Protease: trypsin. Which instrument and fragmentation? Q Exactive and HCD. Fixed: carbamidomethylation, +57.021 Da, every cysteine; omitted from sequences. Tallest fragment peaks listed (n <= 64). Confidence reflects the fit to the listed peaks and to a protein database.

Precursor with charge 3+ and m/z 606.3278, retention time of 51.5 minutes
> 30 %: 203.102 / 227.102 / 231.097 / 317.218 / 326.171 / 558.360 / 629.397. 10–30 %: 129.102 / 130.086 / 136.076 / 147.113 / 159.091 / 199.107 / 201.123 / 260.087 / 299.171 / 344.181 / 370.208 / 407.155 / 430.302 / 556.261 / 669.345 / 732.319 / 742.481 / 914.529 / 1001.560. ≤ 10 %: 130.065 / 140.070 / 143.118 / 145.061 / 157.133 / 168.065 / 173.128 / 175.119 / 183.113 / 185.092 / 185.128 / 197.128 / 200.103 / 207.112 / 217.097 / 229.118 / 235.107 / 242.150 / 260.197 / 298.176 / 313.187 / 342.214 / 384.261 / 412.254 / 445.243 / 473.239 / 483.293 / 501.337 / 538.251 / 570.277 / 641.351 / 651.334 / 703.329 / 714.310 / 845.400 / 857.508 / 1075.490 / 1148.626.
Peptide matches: {"TEIPEVFSGDIAGAIGLK": "high"}
Modifications: none
Chemical formula: C82H133N19O27
Backbone bonds with an ion: 15 of 17
Observed mass: 1815.962 Da
Residues whose order the peaks leave open: T1-E2, P4-E5
Annotation:
147.113	y1
260.197	y2
317.218	y3
430.302	y4
501.337	y5
558.360	y6
629.397	y7
742.481	y8
857.508	y9
914.529	y10
1001.560	y11
1148.626	y12
231.097	b2
344.181	b3
570.277	b5
669.345	b6
1075.490	b10
129.102	y1-18
130.086	y1-17
326.171	b3-18
651.334	b6-18
203.102	a2
641.351	a6
145.061	int SG
157.133	int IA-28
185.128	int IA
199.107	int PE-28
200.103	int AGA
201.123	int EV-28
207.112	int FS-28
217.097	int FS-18
227.102	int PE
229.118	int EV
235.107	int FS
242.150	int IAG
260.087	int SGD
299.171	int GAIG
313.187	int IAGA
407.155	int FSGD
473.239	int PEVF